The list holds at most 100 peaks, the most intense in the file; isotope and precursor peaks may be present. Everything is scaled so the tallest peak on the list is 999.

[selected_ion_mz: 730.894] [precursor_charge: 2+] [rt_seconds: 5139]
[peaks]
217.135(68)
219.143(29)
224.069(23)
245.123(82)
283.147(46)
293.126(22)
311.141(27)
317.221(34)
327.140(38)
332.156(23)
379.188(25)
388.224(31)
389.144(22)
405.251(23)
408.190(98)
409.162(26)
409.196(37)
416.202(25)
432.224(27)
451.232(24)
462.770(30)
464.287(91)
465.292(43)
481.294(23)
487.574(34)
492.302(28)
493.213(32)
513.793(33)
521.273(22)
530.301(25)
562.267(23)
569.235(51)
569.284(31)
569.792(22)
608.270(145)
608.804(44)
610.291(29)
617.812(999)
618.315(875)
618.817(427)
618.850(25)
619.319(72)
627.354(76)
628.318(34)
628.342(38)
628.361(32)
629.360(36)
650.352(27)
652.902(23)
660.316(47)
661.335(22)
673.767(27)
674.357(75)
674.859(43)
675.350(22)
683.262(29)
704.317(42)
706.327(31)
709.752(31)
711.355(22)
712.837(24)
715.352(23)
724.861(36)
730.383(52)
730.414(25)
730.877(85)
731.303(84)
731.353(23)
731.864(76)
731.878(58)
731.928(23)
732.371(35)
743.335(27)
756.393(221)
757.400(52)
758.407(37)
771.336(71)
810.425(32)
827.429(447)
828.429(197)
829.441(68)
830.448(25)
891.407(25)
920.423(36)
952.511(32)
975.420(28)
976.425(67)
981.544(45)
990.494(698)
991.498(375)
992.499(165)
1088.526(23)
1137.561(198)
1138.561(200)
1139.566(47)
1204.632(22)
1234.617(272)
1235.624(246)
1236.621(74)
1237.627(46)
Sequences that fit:
- ILPFYAEYFGIK (prob. 0.99)
Elemental formula: C75H105N13O17
Share of listed intensity explained: 74%
Bond coverage: 9 of 11
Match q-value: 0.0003
Precursor neutral mass: 1459.773 Da
Peak identities: 311.141 int. FY, 317.221 y3, 408.190 int. PFY, 409.196 int. PFY M+1, 464.287 y4, 465.292 y4 M+1, 521.273 int. LPFY, 569.284 y9^2, 608.270 int. PFYAE, 608.804 y10-H2O^2, 617.812 y10^2, 618.315 y10^2 M+1, 618.817 y10^2 M+2, 619.319 y10^2 M+3, 627.354 y5, 628.361 y5 M+1, 674.357 y11^2, 674.859 y11^2 M+1, 756.393 y6, 757.400 y6 M+1, 758.407 y6 M+2, 771.336 int. PFYAEY, 827.429 y7, 828.429 y7 M+1, 990.494 y8, 991.498 y8 M+1, 992.499 y8 M+2, 1137.561 y9, 1138.561 y9 M+1, 1139.566 y9 M+2, 1234.617 y10, 1235.624 y10 M+1, 1236.621 y10 M+2, 1237.627 y10 M+3

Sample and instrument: Sample organism: Adineta vaga. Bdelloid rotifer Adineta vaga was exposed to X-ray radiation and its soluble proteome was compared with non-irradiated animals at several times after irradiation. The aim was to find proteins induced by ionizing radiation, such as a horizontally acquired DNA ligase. Sample conditions: material: whole animal soluble protein extract. The digesting enzyme was trypsin. Instrument for these spectra: timsTOF Pro.